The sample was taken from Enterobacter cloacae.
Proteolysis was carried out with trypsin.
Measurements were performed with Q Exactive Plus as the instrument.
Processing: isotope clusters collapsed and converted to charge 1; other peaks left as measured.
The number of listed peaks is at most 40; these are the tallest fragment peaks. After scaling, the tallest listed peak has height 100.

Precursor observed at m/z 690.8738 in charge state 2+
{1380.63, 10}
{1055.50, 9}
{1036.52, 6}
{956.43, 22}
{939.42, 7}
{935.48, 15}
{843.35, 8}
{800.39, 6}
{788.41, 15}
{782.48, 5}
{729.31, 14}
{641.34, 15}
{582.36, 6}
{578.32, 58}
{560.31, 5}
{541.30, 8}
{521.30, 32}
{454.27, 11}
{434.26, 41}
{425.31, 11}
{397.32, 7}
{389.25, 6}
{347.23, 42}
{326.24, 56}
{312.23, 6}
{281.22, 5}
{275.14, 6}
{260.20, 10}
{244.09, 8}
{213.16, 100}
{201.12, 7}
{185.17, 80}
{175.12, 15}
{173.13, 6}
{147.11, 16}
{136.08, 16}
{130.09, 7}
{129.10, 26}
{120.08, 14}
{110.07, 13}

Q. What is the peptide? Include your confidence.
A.
1. LVLVLNC(triox)GSSSLK (90%)

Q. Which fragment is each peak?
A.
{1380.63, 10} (?)
{1055.50, 9} (y(10)+)
{1036.52, 6} (?)
{956.43, 22} (y(9)+)
{939.42, 7} (y(9)-NH3+)
{935.48, 15} (?)
{843.35, 8} (y(8)+)
{800.39, 6} (?)
{788.41, 15} (?)
{782.48, 5} (?)
{729.31, 14} (y(7)+)
{641.34, 15} (?)
{582.36, 6} (?)
{578.32, 58} (y(6)+)
{560.31, 5} (y(6)-H2O+)
{541.30, 8} (?)
{521.30, 32} (y(5)+)
{454.27, 11} (?)
{434.26, 41} (y(4)+)
{425.31, 11} (b(4)+)
{397.32, 7} (a(4)+)
{389.25, 6} (?)
{347.23, 42} (y(3)+)
{326.24, 56} (b(3)+)
{312.23, 6} (internal VLV)
{281.22, 5} (?)
{275.14, 6} (?)
{260.20, 10} (y(2)+)
{244.09, 8} (?)
{213.16, 100} (b(2)+)
{201.12, 7} (internal SL)
{185.17, 80} (a(2)+)
{175.12, 15} (?)
{173.13, 6} (internal SL-CO)
{147.11, 16} (y(1)+)
{136.08, 16} (?)
{130.09, 7} (y(1)-NH3+)
{129.10, 26} (y(1)-H2O+)
{120.08, 14} (?)
{110.07, 13} (?)

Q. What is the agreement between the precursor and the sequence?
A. m/z calculated: 690.8738. Resulting error: 0.0 ppm.

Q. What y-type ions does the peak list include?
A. y1, y2, y3, y4, y5, y6, y7, y8, y9 and y10.

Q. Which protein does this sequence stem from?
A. Acetate kinase (ackA, A0ABD0BSG2), residues 5 to 17.

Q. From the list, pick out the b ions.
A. b2, b3 and b4.